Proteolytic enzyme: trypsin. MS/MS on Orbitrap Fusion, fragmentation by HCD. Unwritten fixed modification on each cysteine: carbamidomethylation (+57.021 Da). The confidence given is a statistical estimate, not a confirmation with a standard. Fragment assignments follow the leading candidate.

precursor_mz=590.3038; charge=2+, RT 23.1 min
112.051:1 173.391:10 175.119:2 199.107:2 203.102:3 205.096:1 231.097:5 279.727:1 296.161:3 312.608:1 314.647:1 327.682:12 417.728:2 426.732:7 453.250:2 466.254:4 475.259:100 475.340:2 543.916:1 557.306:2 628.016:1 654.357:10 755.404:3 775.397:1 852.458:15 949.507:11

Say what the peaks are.
y1 at 175.119; internal-PT at 199.107; a2 at 203.102; b2 at 231.097; internal-PPT at 296.161; y6++ at 327.682; y8-H2O++ at 417.728; y8++ at 426.732; y9-H2O++ at 466.254; y9++ at 475.259; y5 at 557.306; y6 at 654.357; y7 at 755.404; y8 at 852.458; y9 at 949.507

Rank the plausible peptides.
TEPPTPPVADR
Confidence: near certain

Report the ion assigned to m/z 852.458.
That's y8 at m/z 852.458, in other words the last 8 residues (PTPPVADR), charge 1+.

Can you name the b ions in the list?
b2.